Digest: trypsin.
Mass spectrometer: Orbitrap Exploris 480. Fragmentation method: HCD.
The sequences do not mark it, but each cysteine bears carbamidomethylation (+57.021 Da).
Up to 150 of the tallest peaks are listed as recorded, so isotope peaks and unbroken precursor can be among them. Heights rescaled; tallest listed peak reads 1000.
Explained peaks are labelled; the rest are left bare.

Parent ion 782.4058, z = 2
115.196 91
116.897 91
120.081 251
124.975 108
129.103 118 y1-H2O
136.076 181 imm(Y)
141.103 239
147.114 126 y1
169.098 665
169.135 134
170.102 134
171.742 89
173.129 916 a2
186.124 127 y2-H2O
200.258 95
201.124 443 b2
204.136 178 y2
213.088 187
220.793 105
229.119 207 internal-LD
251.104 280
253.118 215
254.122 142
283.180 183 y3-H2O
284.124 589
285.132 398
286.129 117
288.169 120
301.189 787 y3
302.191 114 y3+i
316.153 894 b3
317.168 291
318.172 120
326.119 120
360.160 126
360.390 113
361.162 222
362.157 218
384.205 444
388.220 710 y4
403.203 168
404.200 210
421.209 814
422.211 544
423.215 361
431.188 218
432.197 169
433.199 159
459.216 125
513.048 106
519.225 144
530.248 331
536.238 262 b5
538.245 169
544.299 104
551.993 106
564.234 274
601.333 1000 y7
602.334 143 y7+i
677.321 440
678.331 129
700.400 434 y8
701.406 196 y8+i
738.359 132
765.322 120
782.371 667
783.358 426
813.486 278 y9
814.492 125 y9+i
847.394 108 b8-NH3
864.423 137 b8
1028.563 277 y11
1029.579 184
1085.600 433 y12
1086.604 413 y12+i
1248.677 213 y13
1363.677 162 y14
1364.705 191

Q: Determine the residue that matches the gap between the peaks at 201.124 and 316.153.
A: The residue mass of aspartate (D) is 115.027, which matches the gap of 115.029.

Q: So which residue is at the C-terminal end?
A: K = lysine.

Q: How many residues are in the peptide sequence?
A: The peptide has 16 residues.

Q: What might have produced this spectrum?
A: SLDYGSQLVGGVSPGK (99%)

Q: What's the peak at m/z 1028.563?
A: The m/z 1028.563 peak is y11, meaning the last 11 residues (SQLVGGVSPGK), charge 1+.

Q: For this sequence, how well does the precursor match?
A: With a calculated m/z of 782.4043, the error comes to +1.9 ppm.

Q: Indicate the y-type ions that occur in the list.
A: y1, y2, y3, y4, y7, y8, y9, y11, y12, y13 and y14.